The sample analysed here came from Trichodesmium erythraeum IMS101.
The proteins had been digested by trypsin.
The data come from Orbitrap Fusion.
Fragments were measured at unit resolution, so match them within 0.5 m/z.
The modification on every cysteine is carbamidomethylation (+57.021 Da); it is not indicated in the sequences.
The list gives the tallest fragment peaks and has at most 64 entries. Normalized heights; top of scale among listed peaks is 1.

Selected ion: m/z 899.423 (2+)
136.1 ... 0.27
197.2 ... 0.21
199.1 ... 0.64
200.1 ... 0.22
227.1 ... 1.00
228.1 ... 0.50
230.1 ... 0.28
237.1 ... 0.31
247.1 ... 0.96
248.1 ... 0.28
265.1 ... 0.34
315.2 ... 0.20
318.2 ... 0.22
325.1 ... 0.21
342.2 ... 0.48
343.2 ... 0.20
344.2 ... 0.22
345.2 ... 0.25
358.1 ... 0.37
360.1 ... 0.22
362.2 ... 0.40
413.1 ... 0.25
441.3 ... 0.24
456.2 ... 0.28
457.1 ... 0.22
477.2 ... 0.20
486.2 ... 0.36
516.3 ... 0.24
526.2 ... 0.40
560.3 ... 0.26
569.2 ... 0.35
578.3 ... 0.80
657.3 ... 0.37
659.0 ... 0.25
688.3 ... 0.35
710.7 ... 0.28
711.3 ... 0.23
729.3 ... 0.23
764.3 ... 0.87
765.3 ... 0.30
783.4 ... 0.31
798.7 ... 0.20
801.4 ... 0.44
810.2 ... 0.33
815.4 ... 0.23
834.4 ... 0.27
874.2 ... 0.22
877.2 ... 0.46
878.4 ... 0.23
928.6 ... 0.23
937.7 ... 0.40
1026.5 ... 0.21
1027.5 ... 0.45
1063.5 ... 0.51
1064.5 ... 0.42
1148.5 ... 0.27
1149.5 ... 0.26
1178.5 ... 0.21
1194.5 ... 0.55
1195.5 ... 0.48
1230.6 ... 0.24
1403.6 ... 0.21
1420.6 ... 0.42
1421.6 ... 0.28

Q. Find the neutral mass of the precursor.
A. Neutral mass = 2 × (m/z − 1.00728) = 1796.831 Da.

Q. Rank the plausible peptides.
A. YTLPEMGELWTDNTK (confident, 99%)

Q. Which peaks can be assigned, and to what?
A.
- y(2)-18, 230.1
- a(2), 237.1
- b(2)-18, 247.1
- y(2), 248.1
- b(2), 265.1
- y(3)-18, 344.2
- y(3)-17, 345.2
- b(3)-18, 360.1
- y(3), 362.2
- y(4), 477.2
- y(5)-18, 560.3
- y(5), 578.3
- y(12)^2, 710.7
- y(6), 764.3
- y(6) M+1, 765.3
- y(7), 877.2
- y(7) M+1, 878.4
- y(9), 1063.5
- y(9) M+1, 1064.5
- y(10), 1194.5
- y(10) M+1, 1195.5
- y(12)-17, 1403.6
- y(12), 1420.6
- y(12) M+1, 1421.6

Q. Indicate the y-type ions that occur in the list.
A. y2, y3, y4, y5, y6, y7, y9, y10 and y12.